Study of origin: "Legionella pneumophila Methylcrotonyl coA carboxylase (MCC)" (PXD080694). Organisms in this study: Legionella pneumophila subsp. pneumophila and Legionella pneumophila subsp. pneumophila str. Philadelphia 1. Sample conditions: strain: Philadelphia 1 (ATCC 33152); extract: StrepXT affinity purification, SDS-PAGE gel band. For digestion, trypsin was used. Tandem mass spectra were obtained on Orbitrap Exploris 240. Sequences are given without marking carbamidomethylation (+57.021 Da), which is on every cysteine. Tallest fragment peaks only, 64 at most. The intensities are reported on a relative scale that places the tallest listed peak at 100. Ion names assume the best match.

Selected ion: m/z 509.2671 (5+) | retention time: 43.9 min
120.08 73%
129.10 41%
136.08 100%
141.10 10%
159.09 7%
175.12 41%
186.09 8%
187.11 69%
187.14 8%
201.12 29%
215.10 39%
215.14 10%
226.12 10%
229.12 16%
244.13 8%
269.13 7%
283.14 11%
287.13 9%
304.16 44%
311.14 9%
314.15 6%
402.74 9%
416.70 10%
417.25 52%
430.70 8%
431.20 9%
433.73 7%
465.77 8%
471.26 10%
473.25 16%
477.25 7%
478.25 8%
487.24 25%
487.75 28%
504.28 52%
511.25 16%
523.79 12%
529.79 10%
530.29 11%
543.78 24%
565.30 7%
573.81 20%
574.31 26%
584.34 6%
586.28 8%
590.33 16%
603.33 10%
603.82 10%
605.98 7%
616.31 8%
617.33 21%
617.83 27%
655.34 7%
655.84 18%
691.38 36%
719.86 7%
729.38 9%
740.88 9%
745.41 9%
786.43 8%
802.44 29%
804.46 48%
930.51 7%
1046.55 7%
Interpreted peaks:
120.08	immonium F
136.08	immonium Y
175.12	y1
186.09	int(GQ)
201.12	a2
229.12	b2
244.13	y4-NH3 2+
283.14	int(FY-CO)
287.13	y2-NH3
304.16	y2
311.14	int(FY)
417.25	y3
430.70	b7 2+
465.77	y8 2+
471.26	b4
478.25	b8-H2O 2+
487.24	b8 2+
487.75	b8 2+ isotope
504.28	y4
543.78	b9 2+
565.30	y10-NH3 2+
573.81	y10 2+
574.31	y10 2+ isotope
586.28	b5
617.33	b10 2+
655.34	y11 2+
719.86	y12-H2O 2+
740.88	b12-NH3 2+
745.41	y6
802.44	y7
Top hit: VENKDHHLIFYTDKGQLSIER 0.99
Elemental formula: C113H176N32O35 | Bonds covered: 15 of 20 | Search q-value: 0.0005 | Protein match: Biotin carboxylase (lpg1829, Q5ZUG9) | Precursor neutral mass: 2541.299 Da | Residues the ladder does not order: V1-E2, N3-K4, T12-D13, Q16-L17